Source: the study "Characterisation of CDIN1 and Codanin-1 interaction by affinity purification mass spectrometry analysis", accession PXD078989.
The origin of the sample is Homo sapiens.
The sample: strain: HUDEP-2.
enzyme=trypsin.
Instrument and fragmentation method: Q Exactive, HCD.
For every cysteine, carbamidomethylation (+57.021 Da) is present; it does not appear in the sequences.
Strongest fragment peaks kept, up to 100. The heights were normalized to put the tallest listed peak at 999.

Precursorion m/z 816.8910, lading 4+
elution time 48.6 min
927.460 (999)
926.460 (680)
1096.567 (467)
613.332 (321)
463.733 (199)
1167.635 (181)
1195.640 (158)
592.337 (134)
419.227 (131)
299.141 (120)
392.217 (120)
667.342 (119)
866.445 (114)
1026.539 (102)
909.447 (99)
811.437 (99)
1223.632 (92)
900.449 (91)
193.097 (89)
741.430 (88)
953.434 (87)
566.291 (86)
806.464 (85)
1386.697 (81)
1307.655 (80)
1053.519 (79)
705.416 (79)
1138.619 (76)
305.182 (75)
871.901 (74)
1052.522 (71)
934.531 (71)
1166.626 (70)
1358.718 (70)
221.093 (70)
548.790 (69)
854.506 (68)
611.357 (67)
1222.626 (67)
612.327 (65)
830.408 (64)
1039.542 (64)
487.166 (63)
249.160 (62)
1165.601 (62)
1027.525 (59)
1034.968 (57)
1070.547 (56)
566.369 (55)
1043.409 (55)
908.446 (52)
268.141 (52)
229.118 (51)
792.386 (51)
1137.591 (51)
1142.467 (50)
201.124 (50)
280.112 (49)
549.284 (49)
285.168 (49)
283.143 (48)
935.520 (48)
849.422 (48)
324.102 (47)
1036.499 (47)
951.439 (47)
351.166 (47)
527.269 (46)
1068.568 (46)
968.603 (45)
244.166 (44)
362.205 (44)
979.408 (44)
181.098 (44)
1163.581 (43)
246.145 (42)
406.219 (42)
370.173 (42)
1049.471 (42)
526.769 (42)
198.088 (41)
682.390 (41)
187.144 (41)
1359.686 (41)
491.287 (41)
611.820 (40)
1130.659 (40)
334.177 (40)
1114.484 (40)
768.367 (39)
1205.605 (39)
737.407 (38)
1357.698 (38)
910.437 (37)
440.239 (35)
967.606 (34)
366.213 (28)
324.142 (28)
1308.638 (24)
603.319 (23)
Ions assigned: 305.182 [y3] | 362.205 [y4] | 419.227 [y5] | 566.291 [y6] | 667.342 [y7] | 334.177 [y7++] | 830.408 [y8] | 927.460 [y9] | 229.118 [b2] | 613.332 [b5] | 909.447 [y9-H2O] | 951.439 [y17-NH3++] | 910.437 [b8-H2O] | 1165.601 [b11-H2O] | 201.124 [a2] | 487.166 [int. YYC]
Assignment: [+27.9949]-ISRVEAEDVGVYYCANLQELPYTFGGGTK, 35%
Observed mass: 3263.535 Da